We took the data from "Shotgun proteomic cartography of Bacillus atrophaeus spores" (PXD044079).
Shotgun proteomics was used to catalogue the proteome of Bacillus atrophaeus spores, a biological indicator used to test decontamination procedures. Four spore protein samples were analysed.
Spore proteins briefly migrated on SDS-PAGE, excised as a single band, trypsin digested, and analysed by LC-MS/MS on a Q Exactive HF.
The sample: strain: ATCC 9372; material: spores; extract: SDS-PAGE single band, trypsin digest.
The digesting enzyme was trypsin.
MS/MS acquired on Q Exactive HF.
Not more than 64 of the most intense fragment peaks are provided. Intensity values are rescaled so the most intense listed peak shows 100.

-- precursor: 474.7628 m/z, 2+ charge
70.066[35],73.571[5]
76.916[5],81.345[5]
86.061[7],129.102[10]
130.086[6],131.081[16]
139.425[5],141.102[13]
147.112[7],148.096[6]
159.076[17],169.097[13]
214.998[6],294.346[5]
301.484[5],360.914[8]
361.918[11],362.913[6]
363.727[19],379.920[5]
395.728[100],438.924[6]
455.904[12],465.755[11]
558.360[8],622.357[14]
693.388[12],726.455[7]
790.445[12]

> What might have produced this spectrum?
GTPASIM(+15.99)KK
ID confidence: 99%

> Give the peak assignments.
y1: 147.112
y5: 622.357
y6: 693.388
y7: 790.445
y7^2+: 395.728
b2: 159.076
y1-H2O: 129.102
y1-NH3: 130.086
y5-CH4SO: 558.360
y7-CH4SO^2+: 363.727
a2: 131.081
prec-H2O^2+: 465.755
int. PA-CO: 141.102
int. PA: 169.097
imm P: 70.066